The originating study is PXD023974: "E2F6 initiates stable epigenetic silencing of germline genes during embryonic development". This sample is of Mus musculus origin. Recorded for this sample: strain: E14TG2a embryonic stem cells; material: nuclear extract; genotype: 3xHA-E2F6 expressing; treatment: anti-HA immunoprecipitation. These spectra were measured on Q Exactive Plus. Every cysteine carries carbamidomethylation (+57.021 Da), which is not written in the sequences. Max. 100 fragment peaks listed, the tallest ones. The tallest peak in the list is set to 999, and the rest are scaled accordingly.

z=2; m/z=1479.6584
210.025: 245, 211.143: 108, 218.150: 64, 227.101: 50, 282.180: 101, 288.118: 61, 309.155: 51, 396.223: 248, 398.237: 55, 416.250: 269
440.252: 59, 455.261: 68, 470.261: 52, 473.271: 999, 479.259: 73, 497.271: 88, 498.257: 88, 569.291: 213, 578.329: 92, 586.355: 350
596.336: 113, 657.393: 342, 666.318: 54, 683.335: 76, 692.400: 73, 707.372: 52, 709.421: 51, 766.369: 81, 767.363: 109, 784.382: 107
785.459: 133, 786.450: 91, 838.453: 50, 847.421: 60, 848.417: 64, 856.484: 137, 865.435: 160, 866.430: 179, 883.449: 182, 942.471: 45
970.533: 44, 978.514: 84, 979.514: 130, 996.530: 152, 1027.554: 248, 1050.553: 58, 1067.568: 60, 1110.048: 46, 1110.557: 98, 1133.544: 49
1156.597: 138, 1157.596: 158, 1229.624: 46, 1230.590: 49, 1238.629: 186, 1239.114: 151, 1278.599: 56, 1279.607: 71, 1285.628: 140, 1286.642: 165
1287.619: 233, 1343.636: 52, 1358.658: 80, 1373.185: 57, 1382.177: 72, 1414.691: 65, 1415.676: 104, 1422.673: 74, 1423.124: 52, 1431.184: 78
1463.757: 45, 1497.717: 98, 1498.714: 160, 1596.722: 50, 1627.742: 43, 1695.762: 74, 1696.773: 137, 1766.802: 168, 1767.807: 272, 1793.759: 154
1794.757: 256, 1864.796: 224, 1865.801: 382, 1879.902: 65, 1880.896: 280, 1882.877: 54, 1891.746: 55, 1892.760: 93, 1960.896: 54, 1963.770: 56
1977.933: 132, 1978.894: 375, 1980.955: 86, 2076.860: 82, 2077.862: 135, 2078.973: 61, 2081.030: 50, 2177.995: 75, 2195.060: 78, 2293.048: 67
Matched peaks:
mz,ion
218.150,y2
416.250,y4
473.271,y5
586.355,y6
657.393,y7
785.459,y8
856.484,y9
970.533,y10
1027.554,y11
1156.597,y12
1285.628,y13
1414.691,y14
1891.746,y17
288.118,b3
498.257,b5
569.291,b6
683.335,b7
784.382,b8
883.449,b9
996.530,b10
1067.568,b11
398.237,y4-H2O
455.261,y5-H2O
1497.717,y15-H3PO4
1793.759,y17-H3PO4
1864.796,y18-H3PO4
2177.995,y21-H3PO4
666.318,b7-NH3
766.369,b8-H2O
767.363,b8-NH3
865.435,b9-H2O
866.430,b9-NH3
978.514,b10-H2O
979.514,b10-NH3
1050.553,b11-NH3
470.261,a5
211.143,internal PL
227.101,internal EP
282.180,internal PLA
396.223,internal PLAN
497.271,internal PLANT
596.336,internal PLANTV
786.450,y8 13C
1157.596,y12 13C
1286.642,y13 13C
1415.676,y14 13C
1498.714,y15-H3PO4 13C
1794.757,y17-H3PO4 13C
1865.801,y18-H3PO4 13C
1892.760,y17 13C
Match: SAEPLANTVLAS(+79.97)ET(+79.97)EEEGNAQALGPTAK (prob. 99%)
Chemical formula: C117H194N32O53P2
Calculated mass: 2957.2944 Da
Precursor mass error: +2.6 ppm
Cleavages seen: 20 of 27
Organism: Mus musculus
Precursor neutral mass: 2957.302 Da
Stretches of unproven order: S1-E3, P4-L5, S12-T14, P25-T26, A27-K28